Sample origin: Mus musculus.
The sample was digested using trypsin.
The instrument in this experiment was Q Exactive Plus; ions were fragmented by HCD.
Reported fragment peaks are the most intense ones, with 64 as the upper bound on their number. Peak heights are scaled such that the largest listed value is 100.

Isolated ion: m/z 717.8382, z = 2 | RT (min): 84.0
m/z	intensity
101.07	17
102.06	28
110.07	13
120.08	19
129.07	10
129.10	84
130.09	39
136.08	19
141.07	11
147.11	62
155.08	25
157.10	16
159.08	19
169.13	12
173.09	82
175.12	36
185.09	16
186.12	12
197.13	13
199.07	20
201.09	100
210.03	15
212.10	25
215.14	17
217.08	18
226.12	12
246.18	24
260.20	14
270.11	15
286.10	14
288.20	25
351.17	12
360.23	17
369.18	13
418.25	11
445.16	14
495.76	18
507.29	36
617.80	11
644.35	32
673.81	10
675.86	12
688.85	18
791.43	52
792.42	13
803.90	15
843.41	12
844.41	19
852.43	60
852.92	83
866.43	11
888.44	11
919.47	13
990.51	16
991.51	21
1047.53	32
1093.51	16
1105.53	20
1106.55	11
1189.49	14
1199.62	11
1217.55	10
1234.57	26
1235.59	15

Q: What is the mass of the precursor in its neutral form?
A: The m/z less the proton mass (1.00728), all multiplied by 2, is 1433.662 Da.

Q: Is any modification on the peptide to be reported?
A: No, none.

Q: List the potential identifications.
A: AEEDAQFHFNVK (prob. 0.99)

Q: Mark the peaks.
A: [(101.07, "immonium Q"), (102.06, "immonium E"), (110.07, "immonium H"), (120.08, "immonium F"), (129.10, "y1-18"), (130.09, "y1-17"), (147.11, "y1"), (173.09, "a2"), (201.09, "b2"), (246.18, "y2"), (360.23, "y3"), (445.16, "b4"), (495.76, "y8^2"), (507.29, "y4"), (617.80, "y10^2"), (644.35, "y5"), (673.81, "y11-17^2"), (791.43, "y6"), (990.51, "y8"), (1189.49, "b10"), (1217.55, "y10-17")]

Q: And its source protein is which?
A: Structural maintenance of chromosomes protein 1B (Smc1b, Q920F6), residues 178 to 189.

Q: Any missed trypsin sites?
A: No, none.

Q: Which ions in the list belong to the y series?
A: y1, y2, y3, y4, y5, y6, y8 and y10.